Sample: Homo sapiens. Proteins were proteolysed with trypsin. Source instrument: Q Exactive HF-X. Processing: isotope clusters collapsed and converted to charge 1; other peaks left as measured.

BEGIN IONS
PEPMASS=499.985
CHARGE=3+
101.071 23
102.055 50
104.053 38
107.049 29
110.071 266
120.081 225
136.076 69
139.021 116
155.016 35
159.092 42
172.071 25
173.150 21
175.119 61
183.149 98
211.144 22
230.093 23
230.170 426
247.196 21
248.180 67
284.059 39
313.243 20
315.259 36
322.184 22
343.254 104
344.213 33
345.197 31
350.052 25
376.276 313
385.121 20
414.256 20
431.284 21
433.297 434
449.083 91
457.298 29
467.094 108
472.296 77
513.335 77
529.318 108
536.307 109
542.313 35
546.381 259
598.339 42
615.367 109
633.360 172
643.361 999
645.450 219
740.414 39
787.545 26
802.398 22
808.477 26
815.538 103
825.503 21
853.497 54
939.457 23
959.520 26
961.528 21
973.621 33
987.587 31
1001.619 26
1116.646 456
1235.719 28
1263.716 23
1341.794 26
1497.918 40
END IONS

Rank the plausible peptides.
(+229.16)-LEGNPIVLGK(+229.16) (confidence 99%)

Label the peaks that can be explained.
102.055 (immonium E); 172.071 (internal-GN); 183.149 (internal-PI-CO); 211.144 (internal-PI); 230.170 (intact tag); 315.259 (a1); 343.254 (b1); 376.276 (y1); 433.297 (y2); 472.296 (b2); 529.318 (b3); 546.381 (y3); 615.367 (a4); 643.361 (b4); 645.450 (y4); 740.414 (b5); 825.503 (a6); 853.497 (b6)